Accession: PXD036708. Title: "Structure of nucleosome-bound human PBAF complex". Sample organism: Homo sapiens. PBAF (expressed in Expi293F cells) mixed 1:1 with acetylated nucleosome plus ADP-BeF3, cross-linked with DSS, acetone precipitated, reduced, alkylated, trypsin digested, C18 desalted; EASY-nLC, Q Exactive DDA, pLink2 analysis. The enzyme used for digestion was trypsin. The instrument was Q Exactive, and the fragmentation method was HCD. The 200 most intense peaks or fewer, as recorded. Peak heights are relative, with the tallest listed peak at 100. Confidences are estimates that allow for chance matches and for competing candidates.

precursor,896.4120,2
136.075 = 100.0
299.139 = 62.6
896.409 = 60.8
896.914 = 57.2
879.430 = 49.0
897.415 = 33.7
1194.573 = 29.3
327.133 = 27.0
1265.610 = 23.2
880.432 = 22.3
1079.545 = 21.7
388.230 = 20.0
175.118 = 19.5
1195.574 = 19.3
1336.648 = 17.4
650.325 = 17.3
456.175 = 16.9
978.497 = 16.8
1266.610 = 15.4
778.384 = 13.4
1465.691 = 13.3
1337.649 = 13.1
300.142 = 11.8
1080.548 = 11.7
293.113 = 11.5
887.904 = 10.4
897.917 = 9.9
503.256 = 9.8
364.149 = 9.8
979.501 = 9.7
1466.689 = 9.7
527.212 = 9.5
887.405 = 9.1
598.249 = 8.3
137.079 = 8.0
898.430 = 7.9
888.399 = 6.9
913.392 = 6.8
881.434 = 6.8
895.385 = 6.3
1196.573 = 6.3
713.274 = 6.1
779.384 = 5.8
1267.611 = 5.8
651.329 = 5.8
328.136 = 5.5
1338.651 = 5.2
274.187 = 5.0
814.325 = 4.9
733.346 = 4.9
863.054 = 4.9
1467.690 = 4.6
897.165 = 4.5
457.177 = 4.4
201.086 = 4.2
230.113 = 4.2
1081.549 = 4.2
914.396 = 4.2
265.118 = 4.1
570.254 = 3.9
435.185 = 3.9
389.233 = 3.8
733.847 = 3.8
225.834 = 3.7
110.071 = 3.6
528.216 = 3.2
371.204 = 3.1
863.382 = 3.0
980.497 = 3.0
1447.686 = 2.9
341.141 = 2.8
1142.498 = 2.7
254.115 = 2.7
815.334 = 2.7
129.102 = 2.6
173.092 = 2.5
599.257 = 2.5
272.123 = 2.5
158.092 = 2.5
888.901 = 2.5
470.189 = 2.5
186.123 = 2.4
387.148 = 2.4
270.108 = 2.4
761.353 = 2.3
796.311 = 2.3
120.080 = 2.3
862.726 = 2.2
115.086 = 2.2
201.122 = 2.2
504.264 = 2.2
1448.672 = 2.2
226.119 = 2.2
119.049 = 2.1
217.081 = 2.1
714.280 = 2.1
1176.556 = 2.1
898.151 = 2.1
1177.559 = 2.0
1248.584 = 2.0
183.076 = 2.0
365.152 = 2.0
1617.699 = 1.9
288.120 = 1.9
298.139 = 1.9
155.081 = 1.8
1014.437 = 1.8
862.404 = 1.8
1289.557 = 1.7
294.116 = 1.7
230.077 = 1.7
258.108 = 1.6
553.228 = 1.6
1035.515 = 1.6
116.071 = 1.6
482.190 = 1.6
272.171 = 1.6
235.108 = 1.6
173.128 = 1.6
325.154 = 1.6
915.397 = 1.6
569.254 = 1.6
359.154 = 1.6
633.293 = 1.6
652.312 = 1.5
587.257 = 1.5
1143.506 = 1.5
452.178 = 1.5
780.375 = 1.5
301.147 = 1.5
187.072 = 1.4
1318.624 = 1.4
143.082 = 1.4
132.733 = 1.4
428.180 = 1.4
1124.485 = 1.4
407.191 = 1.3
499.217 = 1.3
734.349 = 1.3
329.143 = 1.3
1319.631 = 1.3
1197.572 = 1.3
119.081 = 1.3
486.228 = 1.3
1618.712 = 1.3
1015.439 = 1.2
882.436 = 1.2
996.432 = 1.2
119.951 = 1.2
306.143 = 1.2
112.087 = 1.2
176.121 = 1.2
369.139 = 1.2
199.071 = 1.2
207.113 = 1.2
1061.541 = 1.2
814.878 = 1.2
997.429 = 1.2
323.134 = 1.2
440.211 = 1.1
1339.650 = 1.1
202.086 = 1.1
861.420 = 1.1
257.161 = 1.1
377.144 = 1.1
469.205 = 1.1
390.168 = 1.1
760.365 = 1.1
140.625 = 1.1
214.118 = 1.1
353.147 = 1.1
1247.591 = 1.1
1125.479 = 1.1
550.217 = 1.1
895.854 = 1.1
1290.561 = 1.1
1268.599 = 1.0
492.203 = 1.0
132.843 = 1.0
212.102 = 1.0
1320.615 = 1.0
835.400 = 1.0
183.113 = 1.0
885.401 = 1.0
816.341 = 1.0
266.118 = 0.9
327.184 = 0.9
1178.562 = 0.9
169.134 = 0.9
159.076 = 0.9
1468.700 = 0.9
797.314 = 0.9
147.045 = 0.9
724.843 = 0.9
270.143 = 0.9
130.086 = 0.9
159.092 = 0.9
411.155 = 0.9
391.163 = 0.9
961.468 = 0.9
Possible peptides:
- YYEAADTVTQFDNVR	0.99
PTMs: none
Elemental formula: C79H114N20O28
Monoisotopic mass: 1790.8111 Da
Cleavages seen: 14 of 14
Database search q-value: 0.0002
Organism: Homo sapiens
Precursor neutral mass: 1790.809 Da
Order not fixed by the main ion series: none
Peak assignments:
y1 175.118
y2 274.187
y3 388.230
y4 503.256
y5 650.325
y6 778.384
y7 879.430
y8 978.497
y9 1079.545
y10 1194.573
y11 1265.610
y12 1336.648
y13 1465.691
y13++ 733.346
y14++ 814.878
b2 327.133
b3 456.175
b4 527.212
b5 598.249
b6 713.274
b7 814.325
b8 913.392
b9 1014.437
b10 1142.498
b11 1289.557
b14 1617.699
y1-NH3 158.092
y2-NH3 257.161
y3-NH3 371.204
y4-NH3 486.228
y5-NH3 633.293
y6-H2O 760.365
y6-NH3 761.353
y7-H2O 861.420
y7-NH3 862.404
y8-NH3 961.468
y9-H2O 1061.541
y10-H2O 1176.556
y11-H2O 1247.591
y11-NH3 1248.584
y12-H2O 1318.624
y13-H2O 1447.686
b7-H2O 796.311
b9-H2O 996.432
b10-H2O 1124.485
a2 299.139
a3 428.180
a4 499.217
a5 570.254
a8 885.401
parent-H2O++ 887.405
parent++ 896.409
int(AA-CO) 115.086
int(AA) 143.082
int(AD-CO) 159.076
int(EA-CO) 173.092
int(TV-CO) 173.128
int(EA-H2O) 183.076
int(TV-H2O) 183.113
int(NV-CO) 186.123
int(AD) 187.072
int(DT-H2O) 199.071
int(EA) 201.086
int(TV) 201.122
int(TQ-H2O) 212.102
int(NV) 214.118
int(DT) 217.081
int(DN) 230.077
int(TQ) 230.113
int(EAA-H2O) 254.115
int(AAD) 258.108
int(YE-CO) 265.118
int(ADT-H2O) 270.108
int(EAA) 272.123
int(ADT) 288.120
int(YE) 293.113
int(DNV) 329.143
int(AADT) 359.154
int(YEA) 364.149
int(FDN) 377.144
int(EAAD) 387.148
int(QFD) 391.163
int(YEAA) 435.185
Imm-R-NH3 112.087
Imm-F 120.080
Imm-Y 136.075
Imm-Y isotope 137.079
y1 isotope 176.121
int(YE) isotope 294.116
a2 isotope 300.142
a2 2nd isotope 301.147
b2 isotope 328.136
int(YEA) isotope 365.152
y3 isotope 389.233
b3 isotope 457.177
y4 isotope 504.264
b4 isotope 528.216
b5 isotope 599.257
y5 isotope 651.329
b6 isotope 714.280
y13++ isotope 733.847
y13++ 2nd isotope 734.349
y6 isotope 779.384
b7-H2O isotope 797.314
b7 isotope 815.334
b7 2nd isotope 816.341
y7 isotope 880.432
y7 2nd isotope 881.434
y7 3rd isotope 882.436
parent-H2O++ isotope 887.904
parent-H2O++ 2nd isotope 888.399
parent-H2O++ 3rd isotope 888.901
parent++ isotope 896.914
parent++ 2nd isotope 897.415
parent++ 3rd isotope 897.917
b8 isotope 914.396
b8 2nd isotope 915.397
y8 isotope 979.501
y8 2nd isotope 980.497
b9-H2O isotope 997.429
b9 isotope 1015.439
y9 isotope 1080.548
y9 2nd isotope 1081.549
b10-H2O isotope 1125.479
b10 isotope 1143.506
y10-H2O isotope 1177.559
y10-H2O 2nd isotope 1178.562
y10 isotope 1195.574
y10 2nd isotope 1196.573
y10 3rd isotope 1197.572
y11 isotope 1266.610
y11 2nd isotope 1267.611
b11 isotope 1290.561
y12-H2O isotope 1319.631
y12 isotope 1337.649
y12 2nd isotope 1338.651
y12 3rd isotope 1339.650
y13 isotope 1466.689
y13 2nd isotope 1467.690
y13 3rd isotope 1468.700
b14 isotope 1618.712